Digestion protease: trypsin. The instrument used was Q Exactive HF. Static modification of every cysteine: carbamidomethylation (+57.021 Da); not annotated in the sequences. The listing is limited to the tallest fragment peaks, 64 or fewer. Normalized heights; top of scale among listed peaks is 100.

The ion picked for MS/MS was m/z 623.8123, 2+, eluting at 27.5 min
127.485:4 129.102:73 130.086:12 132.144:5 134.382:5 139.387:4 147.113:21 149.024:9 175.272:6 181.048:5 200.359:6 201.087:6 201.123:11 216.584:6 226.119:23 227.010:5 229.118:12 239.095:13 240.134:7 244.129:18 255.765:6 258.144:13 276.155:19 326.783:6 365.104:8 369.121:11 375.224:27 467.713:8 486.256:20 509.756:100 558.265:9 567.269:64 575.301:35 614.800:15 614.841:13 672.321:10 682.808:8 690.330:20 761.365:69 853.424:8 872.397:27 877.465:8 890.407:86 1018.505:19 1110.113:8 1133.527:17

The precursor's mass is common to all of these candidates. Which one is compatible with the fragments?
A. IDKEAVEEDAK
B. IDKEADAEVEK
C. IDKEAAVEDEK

B, which is IDKEADAEVEK. The b and y ions that match come to 10 for A, 15 for B and 11 for C.

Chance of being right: 99%
What each peak is: 129.102 y1-H2O | 130.086 y1-NH3 | 147.113 y1 | 201.087 int. EA | 201.123 a2 | 229.118 b2 | 244.129 int. DK | 258.144 y2-H2O | 276.155 y2 | 375.224 y3 | 486.256 b4 | 509.756 y9++ | 558.265 y10-H2O++ | 567.269 y10++ | 575.301 y5 | 614.800 p-H2O++ | 672.321 b6 | 690.330 y6 | 761.365 y7 | 872.397 b8 | 890.407 y8 | 1018.505 y9 | 1133.527 y10